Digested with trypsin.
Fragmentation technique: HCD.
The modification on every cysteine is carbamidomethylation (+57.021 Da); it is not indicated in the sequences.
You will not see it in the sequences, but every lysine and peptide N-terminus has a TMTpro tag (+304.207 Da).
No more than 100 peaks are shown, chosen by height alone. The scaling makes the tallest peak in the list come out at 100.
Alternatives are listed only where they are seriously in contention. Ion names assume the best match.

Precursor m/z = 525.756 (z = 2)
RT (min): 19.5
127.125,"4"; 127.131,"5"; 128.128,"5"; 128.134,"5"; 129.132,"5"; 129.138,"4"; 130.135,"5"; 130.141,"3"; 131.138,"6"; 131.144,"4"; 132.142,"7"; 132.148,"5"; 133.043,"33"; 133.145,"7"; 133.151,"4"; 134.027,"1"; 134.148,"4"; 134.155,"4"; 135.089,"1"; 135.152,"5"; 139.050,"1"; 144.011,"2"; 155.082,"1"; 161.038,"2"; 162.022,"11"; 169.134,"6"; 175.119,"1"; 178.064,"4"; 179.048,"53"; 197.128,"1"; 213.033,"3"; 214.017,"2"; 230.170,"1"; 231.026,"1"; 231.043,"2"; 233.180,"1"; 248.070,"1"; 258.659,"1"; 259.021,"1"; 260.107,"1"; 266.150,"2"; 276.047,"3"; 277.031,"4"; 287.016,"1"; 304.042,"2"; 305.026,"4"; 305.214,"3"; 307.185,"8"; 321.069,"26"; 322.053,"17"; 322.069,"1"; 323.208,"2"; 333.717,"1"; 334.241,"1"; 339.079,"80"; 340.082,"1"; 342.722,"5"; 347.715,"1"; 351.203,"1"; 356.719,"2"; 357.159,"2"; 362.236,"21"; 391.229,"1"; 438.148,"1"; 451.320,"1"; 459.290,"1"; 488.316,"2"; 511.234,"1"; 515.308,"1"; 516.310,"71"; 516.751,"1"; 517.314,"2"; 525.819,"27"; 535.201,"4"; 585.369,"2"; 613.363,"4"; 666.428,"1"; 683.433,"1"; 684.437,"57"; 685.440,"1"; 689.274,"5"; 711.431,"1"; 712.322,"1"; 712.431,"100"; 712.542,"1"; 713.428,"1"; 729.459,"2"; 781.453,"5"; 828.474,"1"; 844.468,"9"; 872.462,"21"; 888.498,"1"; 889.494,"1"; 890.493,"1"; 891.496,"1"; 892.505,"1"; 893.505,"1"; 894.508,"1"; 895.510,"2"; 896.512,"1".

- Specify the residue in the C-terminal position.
  Cysteine (C).

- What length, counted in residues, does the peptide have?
  7 amino acid residues.

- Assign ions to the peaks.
  y1+ +C = 179.05 | y2+ +C = 339.08 | y3+ +V = 438.15 | y4+ +P = 535.20 | y6+ +PG = 689.27 | b1+ +G = 362.24 | b2+ +P = 459.29 | b3+ +G = 516.31 | b4+ +P = 613.36 | b5+ +V = 712.43 | b6+ +C = 872.46 | y1-H2O+ = 161.04 | y2-H2O+ = 321.07 | a1+ = 334.24 | a3+ = 488.32 | a4+ = 585.37 | a5+ = 684.44 | a6+ = 844.47 | parent-H2O++ = 516.75 | internal PG = 155.08 | internal PV-CO = 169.13 | internal PV = 197.13 | internal VC = 260.11 | internal PGPV = 351.20 | internal PVC = 357.16 | internal PGPVC = 511.23 | imm. C(cam) = 133.04 | intact tag = 305.21 | reporter = 127.13 | reporter = 127.13 | reporter = 128.13 | reporter = 128.13 | reporter = 129.13 | reporter = 129.14 | reporter = 130.14 | reporter = 130.14 | reporter = 131.14 | reporter = 131.14 | reporter = 132.14 | reporter = 132.15 | reporter = 133.15 | reporter = 133.15 | reporter = 134.15 | reporter = 134.16 | reporter = 135.15 | y2-H2O+ isotope = 322.07 | y2+ isotope = 340.08 | b3+ isotope = 517.31 | a5+ isotope = 685.44 | b5+ isotope = 713.43

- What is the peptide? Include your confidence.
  {"GPGPVCC": "99%"}

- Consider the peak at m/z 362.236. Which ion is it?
  m/z 362.236 corresponds to b1+, i.e. the first residue (G), charge 1+.

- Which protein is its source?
  Tectonin beta-propeller repeat-containing protein 1 (Tecpr1, Q80VP0), residues 1160 to 1166.

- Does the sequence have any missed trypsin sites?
  No.